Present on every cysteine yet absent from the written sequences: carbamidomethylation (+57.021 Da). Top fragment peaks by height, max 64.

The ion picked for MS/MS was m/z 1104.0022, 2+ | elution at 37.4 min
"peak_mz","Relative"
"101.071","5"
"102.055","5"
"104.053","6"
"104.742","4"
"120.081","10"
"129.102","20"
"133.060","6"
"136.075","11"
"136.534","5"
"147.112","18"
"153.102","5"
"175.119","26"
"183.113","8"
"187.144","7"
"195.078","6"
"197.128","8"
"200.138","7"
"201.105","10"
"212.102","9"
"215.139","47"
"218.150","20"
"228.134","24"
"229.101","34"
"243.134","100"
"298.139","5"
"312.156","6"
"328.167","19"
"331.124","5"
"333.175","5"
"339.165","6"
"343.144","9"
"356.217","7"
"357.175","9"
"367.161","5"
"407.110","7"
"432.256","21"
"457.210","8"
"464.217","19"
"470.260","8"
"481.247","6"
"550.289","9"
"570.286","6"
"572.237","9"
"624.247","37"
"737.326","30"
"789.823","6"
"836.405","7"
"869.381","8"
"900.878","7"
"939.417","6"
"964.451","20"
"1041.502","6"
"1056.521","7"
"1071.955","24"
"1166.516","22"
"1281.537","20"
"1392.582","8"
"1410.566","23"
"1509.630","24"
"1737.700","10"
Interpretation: IEINPMVEDSDGAVLCMDAK
How sure: almost certain, 99%
Modifications: only the fixed ones
Molecular formula: C91H151N23O34S3
Calculated monoisotopic mass: 2205.9956 Da
Explained intensity: 74%
Taxon: Homo sapiens
Order not shown by the fragments: I1-E2, P5-M6, S10-D11, G12-A13
Peak annotations: imm. E (102.055), imm. M (104.053), y1-H2O (129.102), y1 (147.112), y2-H2O (200.138), PM-CO internal (201.105), NP internal (212.102), a2 (215.139), y2 (218.150), IN internal (228.134), PM internal (229.101), b2 (243.134), PMV internal (328.167), SDGA internal (331.124), y3 (333.175), EIN-H2O internal (339.165), NPM internal (343.144), b3 (356.217), EIN internal (357.175), PMVE internal (457.210), y4 (464.217), b4 (470.260), b5-NH3 (550.289), PMVED internal (572.237), y5 (624.247), y6 (737.326), y7 (836.405), y16(2+) (869.381), y9 (964.451), b9 (1041.502), y11 (1166.516), y12 (1281.537), y13-H2O (1392.582), y13 (1410.566), y14 (1509.630)

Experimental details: Source species: Homo sapiens. Conditions of this sample: run type: fraction series; material: post-mortem brain tissue; clinical group: dementia; fraction: ERLIC fraction 13. Peptides were fragmented with HCD.